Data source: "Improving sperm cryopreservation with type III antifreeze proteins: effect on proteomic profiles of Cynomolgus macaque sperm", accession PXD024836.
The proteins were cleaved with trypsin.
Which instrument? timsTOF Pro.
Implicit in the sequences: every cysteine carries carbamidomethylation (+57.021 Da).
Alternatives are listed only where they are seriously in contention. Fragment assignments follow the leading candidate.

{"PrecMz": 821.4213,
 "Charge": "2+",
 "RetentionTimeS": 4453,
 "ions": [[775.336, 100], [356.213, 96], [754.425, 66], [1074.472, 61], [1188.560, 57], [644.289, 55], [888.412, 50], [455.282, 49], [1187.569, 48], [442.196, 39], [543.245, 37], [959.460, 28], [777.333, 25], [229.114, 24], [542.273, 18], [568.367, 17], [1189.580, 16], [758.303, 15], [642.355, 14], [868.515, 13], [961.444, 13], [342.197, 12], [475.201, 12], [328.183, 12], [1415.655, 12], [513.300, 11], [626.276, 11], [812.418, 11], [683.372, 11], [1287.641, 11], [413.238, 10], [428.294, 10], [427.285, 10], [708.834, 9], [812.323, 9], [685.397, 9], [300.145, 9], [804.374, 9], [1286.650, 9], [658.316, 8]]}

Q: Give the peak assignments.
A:
internal-EV	229.114
internal-VID	328.183
internal-IEV	342.197
b3	356.213
a4	427.285
y4	442.196
b4	455.282
y5	543.245
b5	568.367
y6-H2O	626.276
y6	644.289
b7	754.425
y7-NH3	758.303
y7	775.336
precursor-H2O++	812.418
y8	888.412
y9	959.460
y10	1074.472
y11	1187.569
y12	1286.650
y13	1415.655

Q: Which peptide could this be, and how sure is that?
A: IIEVIDAIMTTAQSH [0.99]

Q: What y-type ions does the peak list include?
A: y4, y5, y6, y7, y8, y9, y10, y11, y12 and y13.

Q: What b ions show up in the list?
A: b3, b4, b5 and b7.

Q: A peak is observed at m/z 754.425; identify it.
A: m/z 754.425 represents b7, namely the first 7 residues (IIEVIDA), charge 1+.